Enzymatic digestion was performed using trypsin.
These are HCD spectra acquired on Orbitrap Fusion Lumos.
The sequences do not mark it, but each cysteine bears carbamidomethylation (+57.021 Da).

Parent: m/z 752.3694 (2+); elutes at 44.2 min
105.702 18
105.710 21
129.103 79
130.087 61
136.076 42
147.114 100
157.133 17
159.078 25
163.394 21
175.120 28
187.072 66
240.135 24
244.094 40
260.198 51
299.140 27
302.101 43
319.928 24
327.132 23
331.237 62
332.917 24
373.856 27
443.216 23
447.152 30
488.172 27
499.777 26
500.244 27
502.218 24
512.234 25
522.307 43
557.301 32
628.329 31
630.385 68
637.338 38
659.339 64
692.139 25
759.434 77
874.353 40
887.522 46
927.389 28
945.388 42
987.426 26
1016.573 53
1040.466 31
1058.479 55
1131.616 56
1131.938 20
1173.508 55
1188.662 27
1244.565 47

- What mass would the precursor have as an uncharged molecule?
  First m/z − 1.00728, then × 2: 1502.724 Da.

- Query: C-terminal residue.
  Residue: lysine (K).

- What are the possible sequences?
  ADGEDEKEAIN[Deamidated]AIK [secure]

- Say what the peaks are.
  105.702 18 none
105.710 21 none
129.103 79 y1-H2O
130.087 61 y1-NH3
136.076 42 none
147.114 100 y1
157.133 17 none
159.078 25 a2
163.394 21 none
175.120 28 none
187.072 66 b2
240.135 24 none
244.094 40 b3
260.198 51 y2
299.140 27 none
302.101 43 internal DGE
319.928 24 none
327.132 23 none
331.237 62 y3
332.917 24 none
373.856 27 none
443.216 23 none
447.152 30 none
488.172 27 b5
499.777 26 y9-H2O++
500.244 27 none
502.218 24 internal EDEK
512.234 25 none
522.307 43 none
557.301 32 y10-H2O++
628.329 31 none
630.385 68 y6
637.338 38 none
659.339 64 y12++
692.139 25 none
759.434 77 y7
874.353 40 b8
887.522 46 y8
927.389 28 b9-H2O
945.388 42 b9
987.426 26 none
1016.573 53 y9
1040.466 31 b10-H2O
1058.479 55 b10
1131.616 56 y10
1131.938 20 none
1173.508 55 b11
1188.662 27 none
1244.565 47 none

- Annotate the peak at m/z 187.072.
  It is b2 at m/z 187.072: the first 2 residues (AD), charge 1+.